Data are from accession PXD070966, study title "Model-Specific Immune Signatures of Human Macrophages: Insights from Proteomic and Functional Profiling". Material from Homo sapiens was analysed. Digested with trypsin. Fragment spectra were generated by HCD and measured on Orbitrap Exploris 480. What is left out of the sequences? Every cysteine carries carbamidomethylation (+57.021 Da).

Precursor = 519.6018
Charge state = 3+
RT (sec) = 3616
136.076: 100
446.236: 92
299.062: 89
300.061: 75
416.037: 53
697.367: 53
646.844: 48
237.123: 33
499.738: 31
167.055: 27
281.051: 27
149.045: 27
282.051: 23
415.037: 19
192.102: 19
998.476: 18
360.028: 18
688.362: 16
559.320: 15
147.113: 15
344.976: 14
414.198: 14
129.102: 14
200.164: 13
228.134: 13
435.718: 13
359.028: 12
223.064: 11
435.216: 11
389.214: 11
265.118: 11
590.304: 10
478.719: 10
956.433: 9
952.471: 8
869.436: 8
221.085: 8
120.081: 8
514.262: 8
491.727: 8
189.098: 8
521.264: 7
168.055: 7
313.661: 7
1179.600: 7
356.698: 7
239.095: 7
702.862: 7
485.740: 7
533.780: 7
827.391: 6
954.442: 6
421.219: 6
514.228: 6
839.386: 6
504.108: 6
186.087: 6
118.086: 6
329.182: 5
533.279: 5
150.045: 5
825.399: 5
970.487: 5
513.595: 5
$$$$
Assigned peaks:
- 129.102: y1-H2O
- 136.076: imm Y
- 147.113: y1
- 228.134: internal IGG
- 237.123: a2
- 265.118: b2
- 329.182: internal TLN
- 389.214: y4
- 446.236: y5
- 513.595: precursor-H2O+++
- 533.279: y10++
- 533.780: y10++ iso1
- 559.320: y6
- 590.304: y11++
- 646.844: y12++
- 688.362: y7
- 697.367: y13++
- 839.386: y8
- 869.436: b7
- 952.471: y9
- 970.487: a8
- 998.476: b8
- 1179.600: y11
Peptide call: YTLNILEEIGGGQK with a sodium ion in place of a proton (+21.982 Da); the site is not settled
Match confidence: fairly confident, 90%
Protein: Plastin-2 (LCP1, P13796)
Species: Homo sapiens